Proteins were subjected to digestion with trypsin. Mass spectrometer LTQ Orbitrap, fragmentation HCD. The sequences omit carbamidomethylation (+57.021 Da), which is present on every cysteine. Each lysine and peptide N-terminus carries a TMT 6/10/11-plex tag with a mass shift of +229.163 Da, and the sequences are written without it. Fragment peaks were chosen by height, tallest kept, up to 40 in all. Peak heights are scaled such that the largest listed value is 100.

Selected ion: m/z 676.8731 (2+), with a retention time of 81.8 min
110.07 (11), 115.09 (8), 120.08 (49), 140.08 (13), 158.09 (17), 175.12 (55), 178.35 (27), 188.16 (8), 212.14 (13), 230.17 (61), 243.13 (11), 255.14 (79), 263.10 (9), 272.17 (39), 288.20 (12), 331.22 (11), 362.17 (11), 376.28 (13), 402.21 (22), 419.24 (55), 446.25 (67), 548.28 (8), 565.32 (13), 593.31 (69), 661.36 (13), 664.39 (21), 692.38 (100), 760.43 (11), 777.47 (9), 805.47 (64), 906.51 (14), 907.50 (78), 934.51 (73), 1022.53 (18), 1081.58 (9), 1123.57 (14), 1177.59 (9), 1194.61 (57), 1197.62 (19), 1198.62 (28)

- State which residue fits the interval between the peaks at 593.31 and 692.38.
  The residue matching the gap of 99.07 is valine (V), residue mass 99.07.

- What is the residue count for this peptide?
  Length: 9 residues.

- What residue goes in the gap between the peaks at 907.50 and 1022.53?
  The gap is 115.03, which matches aspartate (D), residue mass 115.03.

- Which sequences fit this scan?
  TDFVLEFPR
Certainty: 0.99
Not ruled out: nothing close

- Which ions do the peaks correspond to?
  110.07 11 ?
115.09 8 ?
120.08 49 imm F
140.08 13 ?
158.09 17 y1-17
175.12 55 y1
178.35 27 ?
188.16 8 ?
212.14 13 ?
230.17 61 intact tag
243.13 11 int LE
255.14 79 y2-17
263.10 9 int DF
272.17 39 y2
288.20 12 ?
331.22 11 b1
362.17 11 int DFV
376.28 13 ?
402.21 22 y3-17
419.24 55 y3
446.25 67 b2
548.28 8 y4
565.32 13 a3
593.31 69 b3
661.36 13 y5
664.39 21 a4
692.38 100 b4
760.43 11 y6
777.47 9 a5
805.47 64 b5
906.51 14 a6
907.50 78 y7
934.51 73 b6
1022.53 18 y8
1081.58 9 b7
1123.57 14 ?
1177.59 9 ?
1194.61 57 ?
1197.62 19 ?
1198.62 28 ?

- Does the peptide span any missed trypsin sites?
  There are none.